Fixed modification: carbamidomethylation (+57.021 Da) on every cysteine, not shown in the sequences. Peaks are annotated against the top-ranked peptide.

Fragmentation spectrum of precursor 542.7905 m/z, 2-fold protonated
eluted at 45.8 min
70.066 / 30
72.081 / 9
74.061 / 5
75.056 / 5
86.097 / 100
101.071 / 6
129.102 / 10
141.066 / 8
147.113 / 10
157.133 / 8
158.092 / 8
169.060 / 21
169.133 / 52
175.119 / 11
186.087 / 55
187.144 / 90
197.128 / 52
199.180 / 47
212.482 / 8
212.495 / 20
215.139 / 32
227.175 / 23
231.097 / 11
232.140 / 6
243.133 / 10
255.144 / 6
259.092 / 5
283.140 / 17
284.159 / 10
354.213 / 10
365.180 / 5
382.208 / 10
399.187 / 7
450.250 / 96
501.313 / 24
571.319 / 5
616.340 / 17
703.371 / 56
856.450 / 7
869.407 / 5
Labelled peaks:
147.11 y1 +K
703.37 y6
450.25 y8++ +PV
186.09 b3 +GAG
283.14 b4 +P
382.21 b5 +V
129.10 y1-H2O
101.07 a2
158.09 a3
255.14 a4
354.21 a5
169.13 int. PV-CO
197.13 int. PV
70.07 immonium P
72.08 immonium V
86.10 immonium L/I
Proposed sequence: GAGPVEGWALK, probability 0.80
Measured neutral mass: 1083.566 Da

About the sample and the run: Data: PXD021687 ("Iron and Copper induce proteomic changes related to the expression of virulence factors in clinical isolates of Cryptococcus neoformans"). The biological material was derived from Cryptococcus neoformans VNI. Recorded for this sample: strain: clinical isolate 2807 (VNI); material: cytoplasmic protein extract of yeast cells; medium: minimal medium. The proteins had been digested by trypsin. The instrument was Q Exactive HF.